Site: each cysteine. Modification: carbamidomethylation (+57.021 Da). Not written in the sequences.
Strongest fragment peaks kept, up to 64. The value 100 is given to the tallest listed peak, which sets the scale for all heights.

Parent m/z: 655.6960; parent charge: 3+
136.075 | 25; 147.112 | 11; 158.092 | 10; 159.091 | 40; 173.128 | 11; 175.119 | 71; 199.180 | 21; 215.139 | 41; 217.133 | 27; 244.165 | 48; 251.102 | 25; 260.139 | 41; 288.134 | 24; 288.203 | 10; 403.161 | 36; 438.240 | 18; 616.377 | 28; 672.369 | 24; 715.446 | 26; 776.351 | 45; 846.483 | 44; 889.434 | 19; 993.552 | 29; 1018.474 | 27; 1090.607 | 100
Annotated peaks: y1-NH3+ = 158.09, Imm-W = 159.09, y1+ = 175.12, y2+ = 288.20, b7++ = 438.24, y5+ = 616.38, b6-NH3+ = 672.37, y6+ = 715.45, y7+ = 846.48, y8+ = 993.55, y9+ = 1090.61
Putative peptide: RARPHAWPFMVSLQLR
How sure: high, 90%
Next best: none in contention
Modified residues: none | Chemical formula: C90H141N29O19S | Share of listed intensity explained: 50% | Bond coverage: 7 of 15 | Protein: Neutrophil elastase (ELANE, P08246) | Organism: Homo sapiens | Measured neutral mass: 1964.066 Da | Residues the ladder does not order: R1-W7, S12-Q14

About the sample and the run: The sample originates from Homo sapiens. Conditions of this sample: material: neutrophil extracellular trap proteins (nuclease-released); treatment: PMA (phorbol 12-myristate 13-acetate); dose: 50 nM; time: 4 h stimulation; medium: RPMI 1640 with 2% human AB serum. Digested with trypsin. Spectrometer: Q Exactive.